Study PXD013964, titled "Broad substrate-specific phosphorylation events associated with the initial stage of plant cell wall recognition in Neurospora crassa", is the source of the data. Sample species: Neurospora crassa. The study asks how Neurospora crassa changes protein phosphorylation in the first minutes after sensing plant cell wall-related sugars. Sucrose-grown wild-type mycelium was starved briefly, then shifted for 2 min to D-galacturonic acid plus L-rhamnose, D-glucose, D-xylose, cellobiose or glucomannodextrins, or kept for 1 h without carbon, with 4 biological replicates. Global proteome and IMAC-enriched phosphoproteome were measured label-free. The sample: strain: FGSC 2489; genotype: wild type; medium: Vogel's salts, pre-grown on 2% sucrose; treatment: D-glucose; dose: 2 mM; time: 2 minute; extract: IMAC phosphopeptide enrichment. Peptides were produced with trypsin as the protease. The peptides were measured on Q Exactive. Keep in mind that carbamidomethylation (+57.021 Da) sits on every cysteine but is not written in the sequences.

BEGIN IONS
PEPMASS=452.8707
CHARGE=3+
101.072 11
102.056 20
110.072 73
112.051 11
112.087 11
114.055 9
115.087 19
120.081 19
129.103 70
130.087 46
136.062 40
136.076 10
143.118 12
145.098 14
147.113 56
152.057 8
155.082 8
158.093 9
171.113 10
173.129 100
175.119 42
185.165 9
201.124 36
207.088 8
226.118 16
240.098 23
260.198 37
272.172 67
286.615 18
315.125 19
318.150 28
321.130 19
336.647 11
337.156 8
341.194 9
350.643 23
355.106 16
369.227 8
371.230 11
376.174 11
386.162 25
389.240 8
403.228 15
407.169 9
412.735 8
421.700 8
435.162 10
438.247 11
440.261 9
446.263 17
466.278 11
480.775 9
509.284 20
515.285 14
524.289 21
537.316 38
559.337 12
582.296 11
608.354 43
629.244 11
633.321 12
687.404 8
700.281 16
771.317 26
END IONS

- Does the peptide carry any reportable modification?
  Yes. Modification(s): acetylation on the N-terminus and phosphorylation on S2.

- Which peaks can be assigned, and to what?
  Imm-H 110.072
y1-H2O 129.103
y1 147.113
y1-NH3 130.087
y2 260.198
b8-H3PO4 771.317
b8-H3PO4²⁺ 386.162
b7-H3PO4²⁺ 350.643
Imm-E 102.056
b6-H3PO4²⁺ 315.125
b5-H3PO4²⁺ 286.615
b7-H3PO4 700.281
b6-H2O²⁺ 355.106
b6-H3PO4 629.244
y3-H2O 371.230
b4-H3PO4 435.162
b1 114.055
y3 389.240
y7 687.404
y8²⁺ 412.735

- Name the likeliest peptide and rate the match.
  (ac)-AS(ph)DHHGAAVELK (confidence 99%)